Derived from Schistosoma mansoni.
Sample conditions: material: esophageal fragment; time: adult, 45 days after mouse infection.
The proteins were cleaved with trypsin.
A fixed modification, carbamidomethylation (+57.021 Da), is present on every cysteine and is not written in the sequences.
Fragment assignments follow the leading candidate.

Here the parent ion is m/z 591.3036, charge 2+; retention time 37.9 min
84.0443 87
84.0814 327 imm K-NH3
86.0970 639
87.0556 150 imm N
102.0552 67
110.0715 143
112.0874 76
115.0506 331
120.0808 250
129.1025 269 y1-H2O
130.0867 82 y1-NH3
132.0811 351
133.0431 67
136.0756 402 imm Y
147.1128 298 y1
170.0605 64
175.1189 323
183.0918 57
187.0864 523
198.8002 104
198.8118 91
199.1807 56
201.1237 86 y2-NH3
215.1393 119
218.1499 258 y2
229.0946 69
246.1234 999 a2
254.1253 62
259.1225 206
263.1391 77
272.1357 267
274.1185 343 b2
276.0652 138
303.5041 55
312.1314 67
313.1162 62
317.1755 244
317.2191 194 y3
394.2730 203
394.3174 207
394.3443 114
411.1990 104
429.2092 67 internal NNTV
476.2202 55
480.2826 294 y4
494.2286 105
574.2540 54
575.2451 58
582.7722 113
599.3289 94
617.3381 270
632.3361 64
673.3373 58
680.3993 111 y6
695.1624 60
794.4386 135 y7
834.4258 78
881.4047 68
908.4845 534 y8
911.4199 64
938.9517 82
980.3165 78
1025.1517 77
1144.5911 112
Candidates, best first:
#1 SWNNTVYVAK (confidence 0.99)
Formula: C54H80N14O16 | Calculated mass: 1180.5877 Da | Matched intensity: 40% | Bonds covered: 7 of 9 | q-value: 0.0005 | Order taken from the database: S1-W2, T5-V6